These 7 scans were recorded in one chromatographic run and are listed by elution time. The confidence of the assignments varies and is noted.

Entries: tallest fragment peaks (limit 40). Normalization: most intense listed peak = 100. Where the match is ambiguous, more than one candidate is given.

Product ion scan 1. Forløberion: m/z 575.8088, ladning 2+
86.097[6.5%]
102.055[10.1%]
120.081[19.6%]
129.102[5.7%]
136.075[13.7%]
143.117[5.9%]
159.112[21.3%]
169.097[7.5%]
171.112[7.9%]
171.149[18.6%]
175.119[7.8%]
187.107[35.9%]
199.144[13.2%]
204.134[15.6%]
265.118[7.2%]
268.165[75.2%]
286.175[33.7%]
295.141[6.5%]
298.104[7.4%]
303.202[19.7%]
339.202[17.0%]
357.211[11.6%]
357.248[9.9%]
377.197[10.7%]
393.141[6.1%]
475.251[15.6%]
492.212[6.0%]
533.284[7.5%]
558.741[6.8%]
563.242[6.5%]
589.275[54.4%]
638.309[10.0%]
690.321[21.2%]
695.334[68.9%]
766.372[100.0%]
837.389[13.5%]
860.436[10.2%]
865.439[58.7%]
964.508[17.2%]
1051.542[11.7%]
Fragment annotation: 204.134 (y2) | 303.202 (y3) | 475.251 (y5) | 638.309 (y6) | 695.334 (y7) | 766.372 (y8) | 865.439 (y9) | 964.508 (y10) | 1051.542 (y11) | 187.107 (b2) | 286.175 (b3) | 129.102 (y1-18) | 169.097 (b2-18) | 268.165 (b3-18) | 159.112 (a2) | 143.117 (internal-VA-28) | 171.112 (internal-VA) | 171.149 (internal-VV-28) | 199.144 (internal-VV) | 357.211 (internal-SVVA) | 393.141 (internal-GYGD) | 136.075 (immonium Y)
Interpretation: VSVVAGYGDVGK [almost certain]
Observed mass: 1149.603 Da
Order taken from the database: G8-D9, G11-K12
Probably co-isolated: EGEFTPDAMR/2 at m/z 576.75, with 175.119 (y1) | 377.197 (y3) | 589.275 (y5) | 690.321 (y6) | 837.389 (y7)

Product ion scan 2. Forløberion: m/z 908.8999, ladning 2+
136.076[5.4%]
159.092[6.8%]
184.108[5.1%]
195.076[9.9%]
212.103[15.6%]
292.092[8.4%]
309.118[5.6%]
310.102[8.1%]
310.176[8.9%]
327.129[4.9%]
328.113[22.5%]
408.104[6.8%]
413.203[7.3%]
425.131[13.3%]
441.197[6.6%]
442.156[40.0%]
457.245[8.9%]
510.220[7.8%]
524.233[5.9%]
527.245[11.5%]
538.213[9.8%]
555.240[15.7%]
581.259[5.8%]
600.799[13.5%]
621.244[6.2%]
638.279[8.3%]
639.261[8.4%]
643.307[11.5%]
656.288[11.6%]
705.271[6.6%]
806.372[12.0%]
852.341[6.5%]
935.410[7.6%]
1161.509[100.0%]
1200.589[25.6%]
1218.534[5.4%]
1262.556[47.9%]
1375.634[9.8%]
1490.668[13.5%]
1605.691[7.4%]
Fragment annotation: 310.176 (y2) | 457.245 (y3) | 643.307 (y5) | 806.372 (y6) | 935.410 (y7) | 1161.509 (y9) | 581.259 (y9^2+) | 1262.556 (y10) | 1375.634 (y11) | 1490.668 (y12) | 1605.691 (y13) | 212.103 (b2) | 327.129 (b3) | 442.156 (b4) | 555.240 (b5) | 656.288 (b6) | 195.076 (b2-17) | 309.118 (b3-18) | 310.102 (b3-17) | 425.131 (b4-17) | 538.213 (b5-17) | 638.279 (b6-18) | 639.261 (b6-17) | 184.108 (a2) | 527.245 (a5) | 328.113 (internal-PDD) | 441.197 (internal-PDDI) | 705.271 (internal-PEEYGE) | 136.076 (immonium Y)
Interpretation: NPDDITPEEYGEFYK [almost certain]
Organism: Nezara viridula
Observed mass: 1815.785 Da
Order taken from the database: N1-P2, P7-E8, G11-E12, Y14-K15

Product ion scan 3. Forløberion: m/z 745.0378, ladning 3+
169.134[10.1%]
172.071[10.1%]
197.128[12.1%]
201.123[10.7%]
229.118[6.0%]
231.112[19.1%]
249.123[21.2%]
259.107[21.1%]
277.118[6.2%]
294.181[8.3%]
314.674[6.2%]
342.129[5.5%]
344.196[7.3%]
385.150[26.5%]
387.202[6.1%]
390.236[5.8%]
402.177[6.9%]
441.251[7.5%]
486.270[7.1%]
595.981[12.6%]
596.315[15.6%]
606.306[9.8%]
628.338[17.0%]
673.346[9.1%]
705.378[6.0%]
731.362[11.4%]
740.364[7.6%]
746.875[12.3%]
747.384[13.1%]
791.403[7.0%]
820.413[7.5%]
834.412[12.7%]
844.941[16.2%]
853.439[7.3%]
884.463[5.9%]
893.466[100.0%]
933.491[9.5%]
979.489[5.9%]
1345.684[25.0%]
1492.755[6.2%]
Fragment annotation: 390.236 (y3) | 606.306 (y5) | 705.378 (y6) | 933.491 (y8) | 1345.684 (y12) | 673.346 (y12^2+) | 1492.755 (y13) | 746.875 (y13^2+) | 844.941 (y15^2+) | 893.466 (y16^2+) | 277.118 (b2) | 884.463 (y16-18^2+) | 259.107 (b2-18) | 249.123 (a2) | 169.134 (internal-PV-28) | 172.071 (internal-GN) | 197.128 (internal-PV) | 201.123 (internal-VT) | 229.118 (internal-DI) | 294.181 (internal-PPV) | 344.196 (internal-PVF) | 441.251 (internal-PPVF)
Interpretation: EFGNPPVFPSDIVEVTDKDK [almost certain]
Organism: Nezara viridula
Observed mass: 2232.092 Da
Order taken from the database: E1-F2, G3-N4, P6-V7, P9-I12, V13-E14, T16-D17, K18-K20

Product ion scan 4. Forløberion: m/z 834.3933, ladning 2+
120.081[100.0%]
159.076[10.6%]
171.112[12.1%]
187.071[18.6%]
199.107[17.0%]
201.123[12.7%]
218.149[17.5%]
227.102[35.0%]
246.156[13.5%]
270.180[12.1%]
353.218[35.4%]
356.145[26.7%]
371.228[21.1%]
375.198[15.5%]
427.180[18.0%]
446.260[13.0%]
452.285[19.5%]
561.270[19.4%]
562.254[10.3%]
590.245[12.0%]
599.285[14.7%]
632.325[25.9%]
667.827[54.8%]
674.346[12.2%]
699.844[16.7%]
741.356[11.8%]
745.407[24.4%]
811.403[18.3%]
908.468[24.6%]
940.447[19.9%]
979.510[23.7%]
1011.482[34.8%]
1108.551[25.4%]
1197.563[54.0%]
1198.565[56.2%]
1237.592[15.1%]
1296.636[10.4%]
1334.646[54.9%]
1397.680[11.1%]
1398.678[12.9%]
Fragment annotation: 218.149 (y2) | 446.260 (y4) | 632.325 (y6) | 745.407 (y7) | 908.468 (y8) | 979.510 (y9) | 1108.551 (y10) | 1237.592 (y11) | 1334.646 (y12) | 667.827 (y12^2+) | 741.356 (y13^2+) | 187.071 (b2) | 201.123 (y2-17) | 159.076 (a2) | 199.107 (internal-PE-28) | 227.102 (internal-PE) | 356.145 (internal-PEE) | 427.180 (internal-PEEA) | 590.245 (internal-PEEAY) | 120.081 (immonium F)
Interpretation: DAFPEEAYIADLDAK [almost certain]
Organism: Nezara viridula
Observed mass: 1666.772 Da
Order taken from the database: D1-A2, A10-D11, L12-D13, A14-K15
Probably co-isolated: GLVTVWAEHIADEAR/2 at m/z 833.93, with 171.112 (b2) | 246.156 (y2) | 270.180 (b3) | 371.228 (b4) | 375.198 (y3) | 674.346 (y6) | 811.403 (y7) | 940.447 (y8) | 1011.482 (y9) | 1197.563 (y10) | 1296.636 (y11) | 1397.680 (y12)

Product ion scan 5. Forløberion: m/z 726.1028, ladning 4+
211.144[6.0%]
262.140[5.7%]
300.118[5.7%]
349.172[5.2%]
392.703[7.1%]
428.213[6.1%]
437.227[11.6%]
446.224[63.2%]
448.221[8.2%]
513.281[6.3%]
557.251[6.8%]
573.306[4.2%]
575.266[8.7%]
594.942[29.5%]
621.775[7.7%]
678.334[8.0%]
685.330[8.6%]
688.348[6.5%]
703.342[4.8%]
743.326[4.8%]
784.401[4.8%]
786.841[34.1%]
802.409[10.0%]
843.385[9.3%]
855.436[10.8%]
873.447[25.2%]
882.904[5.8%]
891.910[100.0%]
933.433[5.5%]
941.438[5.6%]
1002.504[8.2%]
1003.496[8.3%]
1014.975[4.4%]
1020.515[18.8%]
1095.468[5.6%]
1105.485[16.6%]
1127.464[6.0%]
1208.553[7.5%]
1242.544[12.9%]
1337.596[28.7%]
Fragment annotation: 262.140 (y2) | 349.172 (y3) | 446.224 (y4) | 575.266 (y5) | 688.348 (y6) | 933.433 (y8) | 1105.485 (y10) | 1242.544 (y11) | 621.775 (y11^2+) | 743.326 (y13^2+) | 786.841 (y14^2+) | 843.385 (y15^2+) | 891.910 (y16^2+) | 594.942 (y16^3+) | 941.438 (y17^2+) | 1014.975 (y18^2+) | 448.221 (b4) | 703.342 (b7) | 802.409 (b8) | 873.447 (b9) | 1020.515 (b10) | 428.213 (y4-18) | 557.251 (y5-18) | 882.904 (y16-18^2+) | 685.330 (b7-18) | 784.401 (b8-18) | 855.436 (b9-18) | 1002.504 (b10-18) | 1003.496 (b10-17) | 211.144 (internal-PI) | 300.118 (internal-PSD) | 573.306 (internal-PASVAF) | 678.334 (internal-PISGWH)
Interpretation: IGYNPASVAFVPISGWHGDNMLEPSDK [almost certain]
Observed mass: 2900.382 Da
Order taken from the database: I1-N4, P5-S7, G15-W16, G18-D19, N20-M21, D26-K27

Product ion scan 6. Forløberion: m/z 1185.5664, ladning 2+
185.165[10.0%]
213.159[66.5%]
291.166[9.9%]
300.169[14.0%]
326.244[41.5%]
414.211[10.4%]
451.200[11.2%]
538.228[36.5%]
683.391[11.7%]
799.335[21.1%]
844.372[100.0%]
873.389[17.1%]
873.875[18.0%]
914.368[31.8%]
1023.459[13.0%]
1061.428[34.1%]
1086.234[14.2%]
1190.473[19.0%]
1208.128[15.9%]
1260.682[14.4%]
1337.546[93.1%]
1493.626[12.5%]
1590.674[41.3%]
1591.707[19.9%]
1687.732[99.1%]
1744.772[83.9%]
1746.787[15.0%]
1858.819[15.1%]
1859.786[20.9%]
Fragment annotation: 291.166 (y3) | 451.200 (y4) | 538.228 (y5) | 799.335 (y7) | 914.368 (y8) | 1061.428 (y9) | 1190.473 (y10) | 1337.546 (y11) | 1493.626 (y13) | 1590.674 (y14) | 1687.732 (y15) | 844.372 (y15^2+) | 1744.772 (y16) | 1858.819 (y17) | 213.159 (b2) | 326.244 (b3) | 683.391 (b6) | 185.165 (a2) | 300.169 (internal-IW) | 414.211 (internal-IWN)
Interpretation: LVIWNGPPGVFEFDNFSC[+57.0215]GSK [almost certain]
Organism: Nezara viridula
Observed mass: 2369.118 Da
Order taken from the database: L1-V2, G9-V10, N15-F16, G19-K21

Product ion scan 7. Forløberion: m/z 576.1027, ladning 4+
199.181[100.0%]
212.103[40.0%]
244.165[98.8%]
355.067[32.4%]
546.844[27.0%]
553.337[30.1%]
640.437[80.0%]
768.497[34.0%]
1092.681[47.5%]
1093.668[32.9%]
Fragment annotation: 244.165 (y2) | 640.437 (y6) | 768.497 (y7) | 1092.681 (y10) | 546.844 (y10^2+) | 553.337 (b6-18) | 199.181 (a2) | 212.103 (internal-PN)
Interpretation: LLSGVTIAQGGVLPNIQAVLLPK [about even]
Observed mass: 2300.382 Da

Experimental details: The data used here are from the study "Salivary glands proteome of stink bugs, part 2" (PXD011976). The sample was taken from Nezara viridula. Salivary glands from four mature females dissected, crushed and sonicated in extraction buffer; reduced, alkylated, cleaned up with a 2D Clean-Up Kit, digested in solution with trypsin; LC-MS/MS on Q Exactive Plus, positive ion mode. Experimental condition: material: salivary glands; sex and stage: mature female; extract: soluble protein extract, trypsin digest. The protein sample was treated with trypsin for digestion. The instrument was Q Exactive Plus.